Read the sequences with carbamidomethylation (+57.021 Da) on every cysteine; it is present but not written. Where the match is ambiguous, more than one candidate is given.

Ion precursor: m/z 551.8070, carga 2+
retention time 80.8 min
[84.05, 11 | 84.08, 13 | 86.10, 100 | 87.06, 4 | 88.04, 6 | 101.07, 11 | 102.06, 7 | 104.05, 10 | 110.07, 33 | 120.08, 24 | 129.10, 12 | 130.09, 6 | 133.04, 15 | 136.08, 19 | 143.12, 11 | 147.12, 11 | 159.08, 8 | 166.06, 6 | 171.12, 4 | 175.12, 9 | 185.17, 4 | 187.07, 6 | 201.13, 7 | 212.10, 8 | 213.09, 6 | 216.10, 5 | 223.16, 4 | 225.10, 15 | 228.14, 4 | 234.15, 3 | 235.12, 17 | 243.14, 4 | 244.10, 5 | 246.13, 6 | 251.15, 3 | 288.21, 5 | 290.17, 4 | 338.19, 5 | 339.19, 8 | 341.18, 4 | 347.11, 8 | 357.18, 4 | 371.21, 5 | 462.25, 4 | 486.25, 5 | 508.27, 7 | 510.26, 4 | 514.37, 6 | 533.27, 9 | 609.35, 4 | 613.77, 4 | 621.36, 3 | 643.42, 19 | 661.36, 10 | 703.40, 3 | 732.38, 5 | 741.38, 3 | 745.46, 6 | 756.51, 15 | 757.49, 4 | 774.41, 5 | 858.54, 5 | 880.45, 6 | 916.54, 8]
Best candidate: DACLELLIR (very high)
Modified residues: only the fixed ones | Calculated mass: 1101.5852 Da | Mass error: +12.9 ppm | Share of listed intensity explained: 38% | Backbone bonds with an ion: 6 of 8 | Source protein: Coatomer subunit beta' (COPB2, P35606) | Protein positions: 739-747
Fragment matches: immonium L/I at 86.10, y5 at 643.42, immonium C(cam) at 133.04, y6 at 756.51, immonium E-H2O at 84.05, y1 at 175.12, b3 at 347.11, a2 at 159.08, y7 at 916.54, immonium E at 102.06, y4 at 514.37, a1 at 88.04, b2 at 187.07, y2 at 288.21

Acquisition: The sample was taken from Homo sapiens. Recorded for this sample: strain: HK-2; material: cells. Proteins were cut into peptides with trypsin. Tandem mass spectra were obtained on Q Exactive by means of HCD fragmentation.